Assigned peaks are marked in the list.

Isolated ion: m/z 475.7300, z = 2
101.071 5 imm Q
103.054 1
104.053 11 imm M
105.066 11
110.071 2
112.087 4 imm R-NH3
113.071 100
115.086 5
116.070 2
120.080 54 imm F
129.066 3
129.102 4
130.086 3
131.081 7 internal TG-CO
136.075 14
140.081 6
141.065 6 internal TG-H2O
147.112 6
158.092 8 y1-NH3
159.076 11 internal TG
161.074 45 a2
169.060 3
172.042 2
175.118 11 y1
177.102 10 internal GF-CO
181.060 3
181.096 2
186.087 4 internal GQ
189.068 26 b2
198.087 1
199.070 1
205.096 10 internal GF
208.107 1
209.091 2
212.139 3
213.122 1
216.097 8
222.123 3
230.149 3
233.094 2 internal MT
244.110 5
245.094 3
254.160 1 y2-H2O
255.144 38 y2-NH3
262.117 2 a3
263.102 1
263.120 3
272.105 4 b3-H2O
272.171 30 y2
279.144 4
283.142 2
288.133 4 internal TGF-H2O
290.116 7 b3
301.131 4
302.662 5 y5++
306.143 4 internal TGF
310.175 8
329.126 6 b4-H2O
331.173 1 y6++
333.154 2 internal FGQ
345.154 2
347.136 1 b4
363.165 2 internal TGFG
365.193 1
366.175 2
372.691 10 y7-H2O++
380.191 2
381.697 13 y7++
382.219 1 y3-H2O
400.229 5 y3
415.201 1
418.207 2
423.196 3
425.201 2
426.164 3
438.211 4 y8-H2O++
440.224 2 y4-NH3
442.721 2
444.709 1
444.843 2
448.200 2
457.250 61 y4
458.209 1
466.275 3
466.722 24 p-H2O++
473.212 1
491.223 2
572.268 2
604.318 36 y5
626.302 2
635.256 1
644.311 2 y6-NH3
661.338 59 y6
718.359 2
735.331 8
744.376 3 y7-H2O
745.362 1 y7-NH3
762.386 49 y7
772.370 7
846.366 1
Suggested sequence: GMTGFGQPR (0.99)
Modifications: none
Explained intensity: 68%
Residues the ladder does not order: G1-M2

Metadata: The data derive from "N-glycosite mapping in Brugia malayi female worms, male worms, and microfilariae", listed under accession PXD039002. Derived from Brugia malayi. Experimental condition: material: whole worms; time: adult male; treatment: PNGase F deglycosylation in 18O water; extract: total tryptic peptides (no enrichment). The peptides come from proteins digested with trypsin. Spectra from Q Exactive.